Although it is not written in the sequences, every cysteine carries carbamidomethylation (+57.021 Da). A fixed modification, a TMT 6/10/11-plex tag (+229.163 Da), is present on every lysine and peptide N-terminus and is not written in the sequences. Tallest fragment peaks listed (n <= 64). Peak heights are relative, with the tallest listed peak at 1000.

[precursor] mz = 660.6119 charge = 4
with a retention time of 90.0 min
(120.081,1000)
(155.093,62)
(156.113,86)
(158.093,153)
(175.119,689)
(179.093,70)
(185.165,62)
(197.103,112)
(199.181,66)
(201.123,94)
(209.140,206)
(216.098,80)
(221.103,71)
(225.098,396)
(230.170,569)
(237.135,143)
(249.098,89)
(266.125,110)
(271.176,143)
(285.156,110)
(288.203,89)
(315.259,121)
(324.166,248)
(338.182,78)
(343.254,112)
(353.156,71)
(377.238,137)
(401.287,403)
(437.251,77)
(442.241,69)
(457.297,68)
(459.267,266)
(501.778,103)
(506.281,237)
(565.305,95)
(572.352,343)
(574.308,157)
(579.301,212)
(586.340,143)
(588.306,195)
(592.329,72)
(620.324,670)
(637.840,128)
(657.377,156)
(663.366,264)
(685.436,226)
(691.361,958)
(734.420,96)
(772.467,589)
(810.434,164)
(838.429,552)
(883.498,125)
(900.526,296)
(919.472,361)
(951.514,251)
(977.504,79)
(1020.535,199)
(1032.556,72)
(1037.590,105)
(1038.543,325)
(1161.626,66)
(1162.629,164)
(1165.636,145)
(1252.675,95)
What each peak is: [(175.119, "y1 +R"), (288.203, "y2 +I"), (459.267, "y4 +GN"), (572.352, "y5 +L"), (685.436, "y6 +L"), (772.467, "y7 +S"), (900.526, "y8 +Q"), (1037.590, "y9 +H"), (1165.636, "y10 +Q"), (1252.675, "y11 +S"), (377.238, "b1 +F"), (506.281, "b2 +E"), (620.324, "b3 +N"), (691.361, "b4 +A"), (838.429, "b5 +F"), (951.514, "b6 +L"), (1038.543, "b7 +S"), (588.306, "b8++ +H"), (637.840, "b9++ +V"), (158.093, "y1-NH3"), (271.176, "y2-NH3"), (442.241, "y4-NH3"), (883.498, "y8-NH3"), (1020.535, "b7-H2O"), (579.301, "b8-H2O++"), (592.329, "a3"), (663.366, "a4"), (810.434, "a5"), (197.103, "internal SH-CO"), (201.123, "internal LS"), (209.140, "internal HV-CO"), (216.098, "internal SQ"), (225.098, "internal SH"), (237.135, "internal HV"), (266.125, "internal QH"), (285.156, "internal LGN"), (324.166, "internal SHV"), (338.182, "internal LSH"), (353.156, "internal SQH"), (437.251, "internal LSHV"), (120.081, "Imm-F"), (230.170, "intact tag")]
Best match: FENAFLSHVISQHQSLLGNIR - 0.99
Precursor error: +0.1 ppm
Matched intensity: 80%
Backbone bonds with an ion: 19 of 20
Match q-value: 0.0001
Protein match: ATP synthase F(1) complex subunit alpha, mitochondrial (Atp5f1a, Q03265)
Location: 507-527
Species: Mus musculus
Measured neutral mass: 2638.418 Da
Residues the ladder does not order: G18-N19
Likely co-fragmented peptide: INEAFDLLR (2+, m/z 660.38): y3 401.287, b2 457.297, b3 586.340, b4 657.377, y6 734.420, b6 919.472, y8 977.504, b7 1032.556

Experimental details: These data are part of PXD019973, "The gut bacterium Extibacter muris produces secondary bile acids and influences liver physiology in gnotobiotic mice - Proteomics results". The sample derives from Mus musculus. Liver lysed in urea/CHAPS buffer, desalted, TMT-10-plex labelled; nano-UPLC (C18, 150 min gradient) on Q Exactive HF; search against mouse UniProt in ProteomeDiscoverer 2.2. The sample: material: liver. Digested with trypsin. Data were collected on Q Exactive HF.